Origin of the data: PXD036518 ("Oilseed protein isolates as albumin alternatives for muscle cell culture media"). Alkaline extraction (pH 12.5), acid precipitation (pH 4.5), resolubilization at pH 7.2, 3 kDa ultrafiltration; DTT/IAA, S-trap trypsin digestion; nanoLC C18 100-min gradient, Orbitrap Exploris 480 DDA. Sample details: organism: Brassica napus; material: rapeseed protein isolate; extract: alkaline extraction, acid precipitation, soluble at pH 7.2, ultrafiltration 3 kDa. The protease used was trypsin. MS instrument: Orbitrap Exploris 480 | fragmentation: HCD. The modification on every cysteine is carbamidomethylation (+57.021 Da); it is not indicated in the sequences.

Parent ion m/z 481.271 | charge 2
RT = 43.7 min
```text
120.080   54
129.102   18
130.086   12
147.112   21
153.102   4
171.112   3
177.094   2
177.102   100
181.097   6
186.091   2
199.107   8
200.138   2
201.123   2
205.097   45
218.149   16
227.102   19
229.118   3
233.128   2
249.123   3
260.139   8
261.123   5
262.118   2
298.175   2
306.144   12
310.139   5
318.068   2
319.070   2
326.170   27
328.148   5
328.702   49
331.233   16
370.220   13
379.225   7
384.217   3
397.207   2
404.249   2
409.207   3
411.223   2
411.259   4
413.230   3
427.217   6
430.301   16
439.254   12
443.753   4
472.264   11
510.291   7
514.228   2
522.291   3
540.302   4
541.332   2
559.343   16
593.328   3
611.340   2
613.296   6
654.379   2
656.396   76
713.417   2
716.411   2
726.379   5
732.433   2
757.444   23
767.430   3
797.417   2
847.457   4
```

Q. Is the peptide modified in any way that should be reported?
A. None to report.

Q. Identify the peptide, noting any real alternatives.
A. GFTPEVLAK
Confidence in the match: 0.99
Competing matches: nothing close

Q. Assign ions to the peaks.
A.
mz,ion
120.080,imm F
129.102,y1-H2O
130.086,y1-NH3
147.112,y1
171.112,TP-CO internal
177.102,a2
181.097,TP-H2O internal
199.107,TP internal
200.138,y2-H2O
201.123,y2-NH3
205.097,b2
218.149,y2
227.102,PE internal
229.118,EV internal
249.123,FT internal
306.144,b3
310.139,TPE-H2O internal
326.170,PEV internal
328.148,TPE internal
328.702,y6++
331.233,y3
370.220,y7-H2O++
379.225,y7++
427.217,TPEV internal
430.301,y4
439.254,PEVL internal
443.753,y8-H2O++
472.264,prec-H2O++
510.291,PEVLA internal
514.228,b5-H2O
541.332,y5-H2O
559.343,y5
613.296,b6-H2O
656.396,y6
726.379,b7-H2O
757.444,y7
797.417,b8-H2O

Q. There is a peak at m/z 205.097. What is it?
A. That peak, m/z 205.097, is b2: the first 2 residues (GF), charge 1+.

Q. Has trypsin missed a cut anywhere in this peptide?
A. It has none.

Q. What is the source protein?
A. Cruciferin BnC1 (BnC1, P33523, Brassica napus), residues 245 to 253; the same sequence is also encoded elsewhere (other genes: 8).

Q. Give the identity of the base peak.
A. Identity of m/z 177.102: a2 - the first 2 residues (GF), charge 1+, minus CO.